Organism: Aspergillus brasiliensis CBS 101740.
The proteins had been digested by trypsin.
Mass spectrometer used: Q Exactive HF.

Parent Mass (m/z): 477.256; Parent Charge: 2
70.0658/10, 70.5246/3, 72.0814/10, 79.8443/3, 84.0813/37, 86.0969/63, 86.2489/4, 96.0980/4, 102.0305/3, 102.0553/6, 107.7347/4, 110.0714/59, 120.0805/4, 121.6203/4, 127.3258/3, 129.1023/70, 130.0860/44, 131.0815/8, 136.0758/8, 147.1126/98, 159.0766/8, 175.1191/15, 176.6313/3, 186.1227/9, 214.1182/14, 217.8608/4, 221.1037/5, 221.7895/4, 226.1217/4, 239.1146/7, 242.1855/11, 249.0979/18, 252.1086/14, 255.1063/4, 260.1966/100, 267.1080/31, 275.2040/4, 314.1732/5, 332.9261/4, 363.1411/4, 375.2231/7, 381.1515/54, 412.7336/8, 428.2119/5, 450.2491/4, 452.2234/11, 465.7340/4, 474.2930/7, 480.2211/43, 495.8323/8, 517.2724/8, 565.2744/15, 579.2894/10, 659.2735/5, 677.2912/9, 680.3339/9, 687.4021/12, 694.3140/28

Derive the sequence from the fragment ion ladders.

A neutral mass of 952.497 Da follows from the precursor at m/z 477.256 with charge 2+.

The y ladder begins at 19.018 (water plus a proton) and is read from the C-terminus:
y1 147.1126: +128.0948 = K
y2 260.1966: +113.0840 = L/I
y3 375.2231: +115.0265 = D
y4 474.2930: +99.0699 = V
y6 687.4021: +213.1091 = a gap that fits G + R, or N + V (order open)
Difference between MH+ and the last y ion: 266.10 = a gap that fits E + H (order open)

Stepping through the b ions from the N-terminus, beginning from a proton (1.007):
b2 267.1080: +266.1007 = a gap that fits E + H (order open)
b3 381.1515: +114.0435 = N
b4 480.2211: +99.0696 = V
b5 579.2894: +99.0683 = V
b6 694.3140: +115.0246 = D
Step from the last b ion to MH+ less water: 241.18 = a gap that fits K + L/I (order open)

Sequence with mass gaps: <gap 266.1007>NVVDLK. Each L may be isoleucine.

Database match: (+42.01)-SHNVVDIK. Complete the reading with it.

- (+42.01)-SH: calculated 266.102, observed 266.1007
Total: 952.498 Da calculated, 952.497 Da from the precursor.

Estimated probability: 0.99
Interpreted peaks:
ion	m/z
immonium V	72.0814
immonium K-NH3	84.0813
immonium L/I	86.0969
a1	102.0553
immonium H	110.0714
y1-H2O	129.1023
y1-NH3	130.0860
y1	147.1126
internal NV-CO	186.1227
internal NV	214.1182
a2	239.1146
y2-H2O	242.1855
b2-H2O	249.0979
internal HN	252.1086
y2	260.1966
b2	267.1080
internal VVD	314.1732
b3-H2O	363.1411
y3	375.2231
b3	381.1515
y7²⁺	412.7336
internal NVVD	428.2119
a4	452.2234
y4	474.2930
b4	480.2211
b5	579.2894
b6-NH3	677.2912
y6	687.4021
b6	694.3140